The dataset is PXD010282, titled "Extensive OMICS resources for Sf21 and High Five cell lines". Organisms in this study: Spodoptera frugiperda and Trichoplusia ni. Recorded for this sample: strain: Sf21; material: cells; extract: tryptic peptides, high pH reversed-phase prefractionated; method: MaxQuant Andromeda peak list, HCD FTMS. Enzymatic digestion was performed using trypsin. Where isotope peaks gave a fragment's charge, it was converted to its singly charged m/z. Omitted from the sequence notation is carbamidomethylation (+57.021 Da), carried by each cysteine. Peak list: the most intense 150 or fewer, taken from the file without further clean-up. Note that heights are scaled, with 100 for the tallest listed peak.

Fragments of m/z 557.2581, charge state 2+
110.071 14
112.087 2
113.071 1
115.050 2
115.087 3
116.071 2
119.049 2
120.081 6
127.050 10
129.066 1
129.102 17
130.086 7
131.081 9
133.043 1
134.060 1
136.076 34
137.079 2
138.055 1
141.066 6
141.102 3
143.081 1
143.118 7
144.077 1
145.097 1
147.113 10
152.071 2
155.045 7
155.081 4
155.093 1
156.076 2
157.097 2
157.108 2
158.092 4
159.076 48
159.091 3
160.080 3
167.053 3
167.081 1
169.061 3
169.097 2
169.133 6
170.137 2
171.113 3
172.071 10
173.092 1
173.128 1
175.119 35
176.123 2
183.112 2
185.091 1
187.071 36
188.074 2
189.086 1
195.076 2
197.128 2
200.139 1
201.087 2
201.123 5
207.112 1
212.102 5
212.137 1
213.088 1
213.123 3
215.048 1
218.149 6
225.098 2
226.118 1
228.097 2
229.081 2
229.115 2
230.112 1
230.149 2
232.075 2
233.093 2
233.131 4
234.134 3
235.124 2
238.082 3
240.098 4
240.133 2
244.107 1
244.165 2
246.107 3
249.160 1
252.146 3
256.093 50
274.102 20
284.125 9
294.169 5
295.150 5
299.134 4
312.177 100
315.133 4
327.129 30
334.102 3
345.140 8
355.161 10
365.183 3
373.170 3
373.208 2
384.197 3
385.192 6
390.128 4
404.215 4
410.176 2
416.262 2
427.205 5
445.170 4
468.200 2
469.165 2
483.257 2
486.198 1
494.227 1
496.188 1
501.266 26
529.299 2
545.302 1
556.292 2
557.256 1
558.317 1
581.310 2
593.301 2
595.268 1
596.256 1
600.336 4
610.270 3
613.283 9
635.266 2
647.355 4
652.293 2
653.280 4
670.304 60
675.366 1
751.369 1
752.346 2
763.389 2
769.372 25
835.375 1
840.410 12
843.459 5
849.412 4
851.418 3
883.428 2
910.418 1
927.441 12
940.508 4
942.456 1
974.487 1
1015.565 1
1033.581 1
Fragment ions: y1 = 175.12 | y2 = 312.18 | y3 = 427.21 | y4 = 613.28 | y5 = 670.30 | y6 = 769.37 | y6++ = 385.19 | y7 = 840.41 | y8 = 927.44 | b2 = 187.07 | b3 = 274.10 | b4 = 345.14 | y1-H2O = 157.11 | y1-NH3 = 158.09 | y2-H2O = 294.17 | y2-NH3 = 295.15 | y3-NH3 = 410.18 | y4-H2O = 595.27 | y4-NH3 = 596.26 | y5-H2O = 652.29 | y5-NH3 = 653.28 | y6-H2O = 751.37 | y6-NH3 = 752.35 | y8-NH3 = 910.42 | b2-H2O = 169.06 | b3-H2O = 256.09 | b4-H2O = 327.13 | a2 = 159.08 | a3 = 246.11 | precursor++ = 557.26 | internal-VG-CO = 129.10 | internal-AV-CO = 143.12 | internal-VG = 157.10 | internal-AV = 171.11 | internal-ASA-H2O = 212.10 | internal-ASA = 230.11 | internal-GW = 244.11 | imm H = 110.07 | imm R-NH3 = 112.09 | imm W = 159.09 | a2 iso1 = 160.08 | y1 iso1 = 176.12 | b2 iso1 = 188.07
Proposed peptides: {"DASAVGWDHR": "99%"}
Mods: none | Molecular formula: C47H68N16O16 | Intensity explained: 61% | Bond coverage: 8 of 9 | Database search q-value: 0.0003 | Measured neutral mass: 1112.502 Da | Order not fixed by the main ion series: D1-A2